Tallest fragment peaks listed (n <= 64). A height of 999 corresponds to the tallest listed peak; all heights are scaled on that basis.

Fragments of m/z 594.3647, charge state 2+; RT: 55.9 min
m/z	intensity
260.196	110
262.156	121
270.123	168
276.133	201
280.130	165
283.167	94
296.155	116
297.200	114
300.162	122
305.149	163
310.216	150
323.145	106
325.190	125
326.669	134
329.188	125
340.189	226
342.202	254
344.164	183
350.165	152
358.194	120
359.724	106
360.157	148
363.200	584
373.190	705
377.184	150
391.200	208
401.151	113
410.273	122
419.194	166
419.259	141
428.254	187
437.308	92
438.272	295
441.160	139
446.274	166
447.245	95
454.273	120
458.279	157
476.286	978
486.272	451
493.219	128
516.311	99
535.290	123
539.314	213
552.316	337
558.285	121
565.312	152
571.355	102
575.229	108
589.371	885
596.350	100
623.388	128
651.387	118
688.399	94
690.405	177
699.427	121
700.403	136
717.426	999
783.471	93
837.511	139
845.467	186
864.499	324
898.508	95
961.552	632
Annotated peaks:
ion	m/z
y3	363.200
y4	476.286
y5	589.371
y6	717.426
y7	864.499
y8	961.552
y4-H2O	458.279
y5-H2O	571.355
y6-NH3	700.403
internal-PFQ	373.190
internal-LPFQ	486.272
Top candidate: ILPFQILSTR [very strong, 99%]
PTMs: none; Monoisotopic mass: 1186.7074 Da; Share of listed intensity explained: 44%; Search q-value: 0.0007; Taxon: Hordeum vulgare; Measured neutral mass: 1186.715 Da

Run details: Organism(s): Hordeum vulgare. Sample details: strain: Morex. Protease: trypsin. Instrument for these spectra: maXis.